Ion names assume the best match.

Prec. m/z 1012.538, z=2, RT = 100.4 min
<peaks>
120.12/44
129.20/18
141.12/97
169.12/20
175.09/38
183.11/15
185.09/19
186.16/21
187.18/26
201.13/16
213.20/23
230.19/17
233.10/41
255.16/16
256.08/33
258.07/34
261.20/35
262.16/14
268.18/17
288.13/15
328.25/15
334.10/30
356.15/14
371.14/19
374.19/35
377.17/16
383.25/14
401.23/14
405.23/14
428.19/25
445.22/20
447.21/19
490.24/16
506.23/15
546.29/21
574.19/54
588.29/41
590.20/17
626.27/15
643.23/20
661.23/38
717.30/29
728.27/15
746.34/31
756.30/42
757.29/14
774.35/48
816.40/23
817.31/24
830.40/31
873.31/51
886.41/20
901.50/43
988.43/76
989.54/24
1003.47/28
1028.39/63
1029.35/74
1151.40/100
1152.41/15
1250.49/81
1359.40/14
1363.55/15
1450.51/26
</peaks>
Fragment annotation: 175.09 (y1), 255.16 (b2-H2O), 256.08 (b2-NH3), 356.15 (b3-H2O or y3-H2O), 374.19 (y3), 428.19 (b4-NH3), 445.22 (b4), 546.29 (a5), 574.19 (b5), 588.29 (y5), 626.27 (y11 2+), 643.23 (b6-H2O), 661.23 (b6), 717.30 (y6), 746.34 (a7), 756.30 (b7-H2O), 774.35 (b7), 830.40 (y7), 873.31 (b8), 901.50 (y8), 988.43 (y9), 989.54 (y9 isotope), 1003.47 (precursor-H2O 2+), 1151.40 (y10), 1152.41 (y10 isotope), 1250.49 (y11), 1363.55 (y12)
Match: K[+57.0215]STAESIVYSALETLAQR
Confidence: medium, 70%
Lower-ranked matches: [+57.0215]-KSTAESIVYSALETLAQR, very low, 20%
The peaks do not settle the modification site.

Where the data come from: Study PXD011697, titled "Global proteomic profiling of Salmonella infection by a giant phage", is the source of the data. Organism(s): Salmonella phage SPN3US. Protease for the digest: trypsin. The instrument in this experiment was Orbitrap Fusion Lumos. MS2 resolution: low (0.5 m/z tolerance).